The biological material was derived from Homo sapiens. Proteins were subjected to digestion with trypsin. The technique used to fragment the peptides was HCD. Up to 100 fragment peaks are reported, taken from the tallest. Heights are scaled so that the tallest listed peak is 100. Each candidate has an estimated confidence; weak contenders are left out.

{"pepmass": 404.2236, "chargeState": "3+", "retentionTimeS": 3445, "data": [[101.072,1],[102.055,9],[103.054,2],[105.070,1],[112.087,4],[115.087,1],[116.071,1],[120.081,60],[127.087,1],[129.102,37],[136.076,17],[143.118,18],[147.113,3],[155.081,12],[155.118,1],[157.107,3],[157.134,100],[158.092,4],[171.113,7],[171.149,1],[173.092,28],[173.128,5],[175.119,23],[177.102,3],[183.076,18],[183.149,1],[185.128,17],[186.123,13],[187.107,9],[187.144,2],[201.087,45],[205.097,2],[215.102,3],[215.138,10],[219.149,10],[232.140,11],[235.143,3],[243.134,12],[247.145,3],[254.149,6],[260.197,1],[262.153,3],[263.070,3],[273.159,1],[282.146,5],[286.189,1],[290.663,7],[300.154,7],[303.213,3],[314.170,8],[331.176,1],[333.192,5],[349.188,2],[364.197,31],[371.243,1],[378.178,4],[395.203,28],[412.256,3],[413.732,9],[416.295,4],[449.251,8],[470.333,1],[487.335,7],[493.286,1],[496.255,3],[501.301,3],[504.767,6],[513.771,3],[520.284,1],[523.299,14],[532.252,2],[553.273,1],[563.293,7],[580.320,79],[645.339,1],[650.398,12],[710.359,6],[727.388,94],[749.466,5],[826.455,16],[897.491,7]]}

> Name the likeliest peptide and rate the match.
ALEAVFGKYGR (0.99)

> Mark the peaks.
- 102.055: imm(E)
- 112.087: imm(R-NH3)
- 120.081: imm(F)
- 136.076: imm(Y)
- 143.118: int(AV-CO)
- 157.107: y1-H2O+
- 157.134: a2+
- 158.092: y1-NH3+
- 171.113: int(AV)
- 173.092: int(EA-CO)
- 175.119: y1+
- 177.102: int(FG-CO)
- 183.076: int(EA-H2O)
- 185.128: b2+
- 186.123: int(GK)
- 201.087: int(EA)
- 205.097: int(FG)
- 215.138: int(LE-CO)
- 219.149: int(VF-CO)
- 232.140: y2+
- 243.134: int(LE)
- 247.145: int(VF)
- 262.153: y4++
- 282.146: int(EAV-H2O)
- 290.663: y5++
- 300.154: int(EAV)
- 314.170: b3+
- 333.192: int(FGK)
- 349.188: int(GKY)
- 364.197: y6++
- 378.178: y3-NH3+
- 395.203: y3+
- 413.732: y7++
- 449.251: y8++
- 496.255: int(FGKY)
- 504.767: y9-H2O++
- 513.771: y9++
- 523.299: y4+
- 563.293: y5-NH3+
- 580.320: y5+
- 710.359: y6-NH3+
- 727.388: y6+
- 826.455: y7+
- 897.491: y8+

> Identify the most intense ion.
The annotation at m/z 157.134 is a2+, which stands for the first 2 residues (AL), charge 1+, minus CO.